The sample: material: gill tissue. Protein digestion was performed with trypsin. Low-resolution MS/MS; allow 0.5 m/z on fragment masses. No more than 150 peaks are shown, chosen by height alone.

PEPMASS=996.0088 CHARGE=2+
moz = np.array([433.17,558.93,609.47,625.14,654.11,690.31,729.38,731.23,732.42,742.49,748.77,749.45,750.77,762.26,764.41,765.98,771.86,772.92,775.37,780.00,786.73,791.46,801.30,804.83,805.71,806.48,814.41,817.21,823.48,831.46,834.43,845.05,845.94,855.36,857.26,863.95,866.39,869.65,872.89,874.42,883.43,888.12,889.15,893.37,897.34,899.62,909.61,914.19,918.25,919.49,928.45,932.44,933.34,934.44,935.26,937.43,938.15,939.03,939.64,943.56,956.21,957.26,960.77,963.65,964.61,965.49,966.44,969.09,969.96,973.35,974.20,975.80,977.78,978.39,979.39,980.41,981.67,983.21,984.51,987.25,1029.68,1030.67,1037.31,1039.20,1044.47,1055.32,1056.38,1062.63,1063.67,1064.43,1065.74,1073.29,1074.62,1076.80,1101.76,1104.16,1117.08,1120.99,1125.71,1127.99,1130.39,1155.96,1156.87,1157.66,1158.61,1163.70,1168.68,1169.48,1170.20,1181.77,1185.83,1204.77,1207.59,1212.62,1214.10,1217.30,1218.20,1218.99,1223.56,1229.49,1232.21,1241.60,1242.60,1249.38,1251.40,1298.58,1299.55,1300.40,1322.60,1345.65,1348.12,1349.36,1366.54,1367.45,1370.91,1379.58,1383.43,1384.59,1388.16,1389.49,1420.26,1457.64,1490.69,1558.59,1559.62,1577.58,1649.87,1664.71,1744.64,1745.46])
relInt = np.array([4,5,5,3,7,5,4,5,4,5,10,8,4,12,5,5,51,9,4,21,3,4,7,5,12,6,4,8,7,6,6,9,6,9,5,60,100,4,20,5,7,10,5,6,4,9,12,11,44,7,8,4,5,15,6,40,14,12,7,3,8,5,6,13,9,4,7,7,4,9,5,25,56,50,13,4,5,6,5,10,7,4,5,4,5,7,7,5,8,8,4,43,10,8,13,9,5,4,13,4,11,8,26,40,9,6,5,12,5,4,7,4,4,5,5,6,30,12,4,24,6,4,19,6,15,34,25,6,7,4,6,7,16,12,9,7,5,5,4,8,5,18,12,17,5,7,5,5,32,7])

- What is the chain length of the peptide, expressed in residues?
  20 residues in total.

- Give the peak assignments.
  433.17 y4; 762.26 y7 +DIT; 918.25 y9 +GV; 1242.60 y13; 1389.49 y14 +M(+15.99); 1490.69 y15 +T; 1577.58 y16 +S; 1664.71 y17 +S; 1073.29 b11; 1130.39 b12 +G; 1229.49 b13 +V; 1457.64 b15 +DI; 1558.59 b16 +T; 1744.64 b18 +SV; 731.23 b7-H2O; 1055.32 b11-H2O; 1056.38 b11-NH3; 1745.46 b18 isotope

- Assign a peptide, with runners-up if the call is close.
  LNVSSTM(+15.99)GPGIGVDITSVEV
Assignment confidence: high, 99%
Runners-up: none close

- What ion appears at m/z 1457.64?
  That's b15 at m/z 1457.64, in other words the first 15 residues (LNVSSTMGPGIGVDI), charge 1+.

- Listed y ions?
  y4, y7, y9, y13, y14, y15, y16 and y17.

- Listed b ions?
  b11, b12, b13, b15, b16 and b18.